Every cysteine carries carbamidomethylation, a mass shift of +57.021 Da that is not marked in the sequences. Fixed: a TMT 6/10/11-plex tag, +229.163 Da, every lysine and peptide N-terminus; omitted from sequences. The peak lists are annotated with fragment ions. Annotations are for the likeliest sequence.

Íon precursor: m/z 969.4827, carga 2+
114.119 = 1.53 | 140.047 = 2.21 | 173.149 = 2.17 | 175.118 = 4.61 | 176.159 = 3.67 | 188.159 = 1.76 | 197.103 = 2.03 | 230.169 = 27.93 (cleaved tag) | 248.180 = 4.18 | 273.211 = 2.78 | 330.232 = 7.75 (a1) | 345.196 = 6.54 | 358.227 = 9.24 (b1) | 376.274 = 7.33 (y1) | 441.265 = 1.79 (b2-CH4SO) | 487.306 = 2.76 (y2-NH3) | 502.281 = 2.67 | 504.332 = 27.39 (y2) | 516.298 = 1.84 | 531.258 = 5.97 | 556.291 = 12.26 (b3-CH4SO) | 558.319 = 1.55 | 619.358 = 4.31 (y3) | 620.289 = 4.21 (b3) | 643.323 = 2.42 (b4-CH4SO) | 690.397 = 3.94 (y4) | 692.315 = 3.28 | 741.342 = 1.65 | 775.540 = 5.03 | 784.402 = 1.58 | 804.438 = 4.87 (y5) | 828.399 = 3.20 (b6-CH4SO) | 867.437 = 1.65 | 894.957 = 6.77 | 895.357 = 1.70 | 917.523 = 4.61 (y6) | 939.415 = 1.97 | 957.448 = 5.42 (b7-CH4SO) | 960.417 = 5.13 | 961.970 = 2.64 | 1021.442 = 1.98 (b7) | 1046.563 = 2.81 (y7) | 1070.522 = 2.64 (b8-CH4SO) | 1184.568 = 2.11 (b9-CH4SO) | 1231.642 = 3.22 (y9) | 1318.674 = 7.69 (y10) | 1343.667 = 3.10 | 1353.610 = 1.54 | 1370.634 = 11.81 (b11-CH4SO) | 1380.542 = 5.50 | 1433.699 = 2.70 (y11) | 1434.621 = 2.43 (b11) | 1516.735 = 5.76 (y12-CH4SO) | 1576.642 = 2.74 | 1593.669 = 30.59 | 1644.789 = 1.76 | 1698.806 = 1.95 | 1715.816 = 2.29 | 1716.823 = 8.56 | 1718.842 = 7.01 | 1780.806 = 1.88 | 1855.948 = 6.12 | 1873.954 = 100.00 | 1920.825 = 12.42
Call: QM[Oxidation]DSGQELNADQK
Confidence: 99%
Modified residues: oxidation on M2; Molecular formula: C73[13C]8H134N20[15N]2O30S; Theoretical neutral mass: 1936.9566 Da; Cleavages seen: 11 of 12; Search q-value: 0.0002; Species: Nematostella vectensis; Observed mass: 1936.951 Da; Stretches of unproven order: G5-Q6

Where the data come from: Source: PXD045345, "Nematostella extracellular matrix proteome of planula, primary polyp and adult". Species sampled: Nematostella vectensis. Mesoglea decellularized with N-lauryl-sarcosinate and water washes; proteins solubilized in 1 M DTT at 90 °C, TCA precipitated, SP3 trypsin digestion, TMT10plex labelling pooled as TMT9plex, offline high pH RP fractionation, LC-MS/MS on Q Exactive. Sample conditions: material: decellularized mesoglea (extracellular matrix). The peptides result from digestion with trypsin. Instrument used: Q Exactive.